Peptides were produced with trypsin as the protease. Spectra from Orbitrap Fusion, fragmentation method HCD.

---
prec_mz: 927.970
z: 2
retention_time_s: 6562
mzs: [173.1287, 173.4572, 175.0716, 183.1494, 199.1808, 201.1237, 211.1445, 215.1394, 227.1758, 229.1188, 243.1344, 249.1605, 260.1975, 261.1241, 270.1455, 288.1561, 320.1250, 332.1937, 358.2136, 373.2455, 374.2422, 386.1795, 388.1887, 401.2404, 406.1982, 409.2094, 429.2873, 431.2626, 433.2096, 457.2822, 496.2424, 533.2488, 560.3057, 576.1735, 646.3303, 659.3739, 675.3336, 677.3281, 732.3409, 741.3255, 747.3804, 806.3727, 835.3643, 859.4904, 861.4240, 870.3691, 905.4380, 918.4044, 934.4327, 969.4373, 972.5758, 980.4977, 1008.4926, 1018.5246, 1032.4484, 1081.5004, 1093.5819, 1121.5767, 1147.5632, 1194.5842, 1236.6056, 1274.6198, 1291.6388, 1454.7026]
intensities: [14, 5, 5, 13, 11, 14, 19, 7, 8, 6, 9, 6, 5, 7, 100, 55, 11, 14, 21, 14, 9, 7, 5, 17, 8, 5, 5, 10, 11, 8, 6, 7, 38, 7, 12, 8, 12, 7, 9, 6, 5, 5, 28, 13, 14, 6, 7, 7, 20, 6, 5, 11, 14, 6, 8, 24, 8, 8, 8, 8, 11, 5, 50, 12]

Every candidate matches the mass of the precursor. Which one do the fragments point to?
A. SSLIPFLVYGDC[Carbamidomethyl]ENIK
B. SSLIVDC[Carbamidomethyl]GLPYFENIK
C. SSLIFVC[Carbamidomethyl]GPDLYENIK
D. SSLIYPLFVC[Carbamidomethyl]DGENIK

D
Matched b and y ions stand at 7 for A, 6 for B, 6 for C and 13 for D.

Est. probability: 99%
Fragment matches: 173.1287 = int SL-CO, 175.0716 = b2, 183.1494 = int PL-CO, 199.1808 = int LI-CO, 201.1237 = int SL, 211.1445 = int PL, 227.1758 = int LI, 260.1975 = y2, 261.1241 = int YP, 270.1455 = b3-H2O, 288.1561 = b3, 358.2136 = int PLF, 373.2455 = a4, 374.2422 = y3, 401.2404 = b4, 457.2822 = int PLFV, 560.3057 = y5, 675.3336 = y6, 732.3409 = int PLFVC[Carbamidomethyl]D, 835.3643 = y7, 934.4327 = y8, 1081.5004 = y9, 1194.5842 = y10, 1274.6198 = y11-NH3, 1291.6388 = y11, 1454.7026 = y12